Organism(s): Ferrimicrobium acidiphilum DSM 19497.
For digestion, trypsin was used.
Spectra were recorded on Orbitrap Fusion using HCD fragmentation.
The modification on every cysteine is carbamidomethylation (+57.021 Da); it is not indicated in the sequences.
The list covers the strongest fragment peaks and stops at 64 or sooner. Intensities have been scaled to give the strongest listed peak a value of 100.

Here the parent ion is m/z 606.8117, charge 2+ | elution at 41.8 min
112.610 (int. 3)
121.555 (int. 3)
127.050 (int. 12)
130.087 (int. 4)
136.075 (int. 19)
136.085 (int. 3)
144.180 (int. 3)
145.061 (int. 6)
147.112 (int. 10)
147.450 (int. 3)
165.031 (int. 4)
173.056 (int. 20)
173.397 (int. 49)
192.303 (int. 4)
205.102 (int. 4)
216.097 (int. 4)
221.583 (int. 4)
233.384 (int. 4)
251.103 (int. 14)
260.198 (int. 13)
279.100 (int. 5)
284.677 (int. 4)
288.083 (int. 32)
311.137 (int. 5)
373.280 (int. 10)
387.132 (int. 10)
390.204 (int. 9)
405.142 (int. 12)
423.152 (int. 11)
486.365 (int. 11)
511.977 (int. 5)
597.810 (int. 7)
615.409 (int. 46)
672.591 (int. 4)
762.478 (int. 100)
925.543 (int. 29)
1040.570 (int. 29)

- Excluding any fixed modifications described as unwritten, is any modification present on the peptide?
  No, none to report.

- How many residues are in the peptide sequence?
  It contains 10 residues.

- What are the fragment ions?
  130.087: y1-NH3+
136.075: imm Y
145.061: a2+
147.112: y1+
173.056: b2+
251.103: DY-CO internal
260.198: y2+
279.100: DY internal
288.083: b3+
373.280: y3+
390.204: FEL internal
486.365: y4+
597.810: precursor-H2O++
615.409: y5+
762.478: y6+
925.543: y7+
1040.570: y8+

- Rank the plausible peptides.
  1. GDDYFELLLK (confidence 0.99)

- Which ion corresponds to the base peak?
  m/z 762.478 is assigned as y6+, that is, the last 6 residues (FELLLK), charge 1+.

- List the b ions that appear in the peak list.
  b2 and b3.